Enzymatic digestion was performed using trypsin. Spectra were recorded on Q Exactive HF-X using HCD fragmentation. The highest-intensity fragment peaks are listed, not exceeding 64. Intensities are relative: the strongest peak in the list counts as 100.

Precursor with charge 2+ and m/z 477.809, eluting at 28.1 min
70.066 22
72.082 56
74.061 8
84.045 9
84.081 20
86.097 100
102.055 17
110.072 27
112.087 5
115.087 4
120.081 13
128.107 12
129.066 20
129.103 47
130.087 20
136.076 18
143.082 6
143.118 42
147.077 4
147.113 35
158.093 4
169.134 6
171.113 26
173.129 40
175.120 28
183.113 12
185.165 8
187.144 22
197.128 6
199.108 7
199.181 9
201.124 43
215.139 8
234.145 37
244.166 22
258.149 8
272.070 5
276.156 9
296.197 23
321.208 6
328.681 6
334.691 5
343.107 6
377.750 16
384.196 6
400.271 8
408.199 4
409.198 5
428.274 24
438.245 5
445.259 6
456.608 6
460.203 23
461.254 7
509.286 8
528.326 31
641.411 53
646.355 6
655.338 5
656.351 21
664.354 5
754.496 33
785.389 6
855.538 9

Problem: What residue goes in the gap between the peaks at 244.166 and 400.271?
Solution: The gap is 156.105, which matches arginine (R), residue mass 156.101.

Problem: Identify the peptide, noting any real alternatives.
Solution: VTILQRPK
Certainty: 0.99
Other contenders: nothing close

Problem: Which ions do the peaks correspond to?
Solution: 147.11 [y1]; 244.17 [y2]; 400.27 [y3]; 528.33 [y4]; 641.41 [y5]; 321.21 [y5++]; 754.50 [y6]; 377.75 [y6++]; 855.54 [y7]; 428.27 [y7++]; 201.12 [b2]; 129.10 [y1-H2O]; 130.09 [y1-NH3]; 183.11 [b2-H2O]; 296.20 [b3-H2O]; 173.13 [a2]; 187.14 [int. TI-CO]; 197.13 [int. TI-H2O]; 215.14 [int. TI]; 70.07 [imm. P]; 72.08 [imm. V]; 74.06 [imm. T]; 84.05 [imm. Q-NH3]; 84.08 [imm. K-NH3]; 86.10 [imm. L/I]; 112.09 [imm. R-NH3]